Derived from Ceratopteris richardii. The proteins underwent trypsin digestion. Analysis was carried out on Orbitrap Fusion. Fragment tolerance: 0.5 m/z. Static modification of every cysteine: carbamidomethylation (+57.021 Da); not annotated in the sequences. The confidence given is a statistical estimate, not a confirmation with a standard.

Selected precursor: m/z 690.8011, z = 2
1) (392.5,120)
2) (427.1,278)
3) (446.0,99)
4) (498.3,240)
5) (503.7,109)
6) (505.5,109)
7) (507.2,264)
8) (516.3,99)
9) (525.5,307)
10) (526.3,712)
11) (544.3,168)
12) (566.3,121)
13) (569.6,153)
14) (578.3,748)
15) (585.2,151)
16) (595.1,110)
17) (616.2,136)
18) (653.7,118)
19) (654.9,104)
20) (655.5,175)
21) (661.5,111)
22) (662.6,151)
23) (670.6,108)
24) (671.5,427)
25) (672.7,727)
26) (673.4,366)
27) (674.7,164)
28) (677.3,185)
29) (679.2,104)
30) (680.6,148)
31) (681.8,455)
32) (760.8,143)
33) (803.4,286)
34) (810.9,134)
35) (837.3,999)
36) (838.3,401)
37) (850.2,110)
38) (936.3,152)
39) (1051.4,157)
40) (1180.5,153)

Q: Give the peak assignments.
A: 427.1: b4-H2O, 507.2: y5, 526.3: y10++ or b5-H2O, 544.3: b5, 578.3: y6, 677.3: y7, 681.8: p-H2O++, 803.4: b7, 837.3: y8, 838.3: y8 iso1, 936.3: y9, 1051.4: y10, 1180.5: y11

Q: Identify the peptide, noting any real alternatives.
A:
- EAEDVCVADSASK - 99%